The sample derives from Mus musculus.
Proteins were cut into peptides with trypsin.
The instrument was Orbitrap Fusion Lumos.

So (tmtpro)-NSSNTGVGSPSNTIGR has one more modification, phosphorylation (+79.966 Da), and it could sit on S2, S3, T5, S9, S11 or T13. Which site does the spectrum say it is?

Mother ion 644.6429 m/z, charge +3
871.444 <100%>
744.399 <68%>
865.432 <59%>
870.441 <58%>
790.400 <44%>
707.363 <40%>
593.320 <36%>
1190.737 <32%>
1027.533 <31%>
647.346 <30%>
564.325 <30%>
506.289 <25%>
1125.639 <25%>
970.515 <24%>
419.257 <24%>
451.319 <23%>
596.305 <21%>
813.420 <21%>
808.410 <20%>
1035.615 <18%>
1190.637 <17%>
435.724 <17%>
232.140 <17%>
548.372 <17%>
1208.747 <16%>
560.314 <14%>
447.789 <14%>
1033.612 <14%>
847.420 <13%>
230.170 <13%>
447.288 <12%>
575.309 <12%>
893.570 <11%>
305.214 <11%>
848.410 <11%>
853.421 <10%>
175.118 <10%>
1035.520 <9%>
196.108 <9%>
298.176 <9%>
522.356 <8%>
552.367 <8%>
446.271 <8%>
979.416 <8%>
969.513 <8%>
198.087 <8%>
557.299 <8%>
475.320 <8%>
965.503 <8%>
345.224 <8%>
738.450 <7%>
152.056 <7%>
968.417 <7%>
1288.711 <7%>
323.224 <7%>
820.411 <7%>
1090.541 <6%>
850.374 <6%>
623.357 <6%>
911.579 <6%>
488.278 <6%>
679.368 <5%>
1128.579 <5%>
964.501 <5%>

The ion evidence from y6 at 647.346 and y7 at 744.399 matches a modified S9 and not a modification on S11. The fragment evidence, b5 at 808.410, b6 at 865.432 and y9 at 968.417, agrees with S9 but not with T5. Supporting ion data: y5 at 560.314, y6 at 647.346 and y7 at 744.399. Fit: S9, not T13. S9 is the modified position, so the peptide reads (tmtpro)-NSSNTGVGS(ph)PSNTIGR.

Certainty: 0.99
Fragment matches: 175.118 (y1) | 232.140 (y2) | 345.224 (y3) | 446.271 (y4) | 560.314 (y5) | 647.346 (y6) | 744.399 (y7) | 968.417 (y9) | 419.257 (b1) | 506.289 (b2) | 593.320 (b3) | 707.363 (b4) | 808.410 (b5) | 865.432 (b6) | 964.501 (b7) | 813.420 (y8-98) | 870.441 (y9-98) | 435.724 (y9-98^2) | 969.513 (y10-98) | 488.278 (b2-18) | 575.309 (b3-18) | 790.400 (b5-18) | 847.420 (b6-18) | 848.410 (b6-17) | 1090.541 (b9-98) | 679.368 (a4) | 305.214 (whole tag)